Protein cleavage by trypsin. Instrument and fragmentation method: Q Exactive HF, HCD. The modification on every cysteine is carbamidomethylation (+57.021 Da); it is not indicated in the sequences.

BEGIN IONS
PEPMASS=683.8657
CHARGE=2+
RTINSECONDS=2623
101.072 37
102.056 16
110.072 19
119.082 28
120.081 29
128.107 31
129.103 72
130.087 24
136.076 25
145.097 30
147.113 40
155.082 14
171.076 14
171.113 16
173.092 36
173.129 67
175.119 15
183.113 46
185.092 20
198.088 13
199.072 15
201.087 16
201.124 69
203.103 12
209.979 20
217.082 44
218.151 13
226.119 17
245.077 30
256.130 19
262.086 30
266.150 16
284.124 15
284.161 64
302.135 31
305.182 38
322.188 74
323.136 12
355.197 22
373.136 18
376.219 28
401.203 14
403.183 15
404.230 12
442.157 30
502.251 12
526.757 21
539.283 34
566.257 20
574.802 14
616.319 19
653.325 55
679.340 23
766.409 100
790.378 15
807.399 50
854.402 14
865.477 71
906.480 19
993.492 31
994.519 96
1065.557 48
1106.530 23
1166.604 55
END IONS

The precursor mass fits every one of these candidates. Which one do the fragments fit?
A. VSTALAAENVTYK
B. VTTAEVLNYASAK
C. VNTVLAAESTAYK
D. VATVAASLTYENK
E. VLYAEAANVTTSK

B
Matched ions (b and y): 1 for A, 13 for B, 1 for C, 2 for D and 2 for E.

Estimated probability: 99%
Identified fragments:
m/z 766.409: y7
m/z 994.519: y9
m/z 129.103: y1-H2O
m/z 865.477: y8
m/z 201.124: b2
m/z 173.129: a2
m/z 284.161: b3-H2O
m/z 1166.604: y11
m/z 653.325: y6
m/z 1065.557: y10
m/z 183.113: b2-H2O
m/z 147.113: y1
m/z 305.182: y3
m/z 173.092: int. TA
m/z 539.283: y5
m/z 302.135: int. TAE
m/z 145.097: int. TA-CO
m/z 376.219: y4
m/z 136.076: imm Y
m/z 130.087: y1-NH3
m/z 355.197: b4-H2O
m/z 185.092: int. TT-H2O
m/z 102.056: imm E
m/z 201.087: int. AE
m/z 284.124: int. TAE-H2O
m/z 403.183: int. TTAE
m/z 155.082: int. TA-H2O
m/z 574.802: y11-H2O^2
m/z 401.203: int. TAEV
m/z 218.151: y2
m/z 502.251: b5
m/z 203.103: int. TT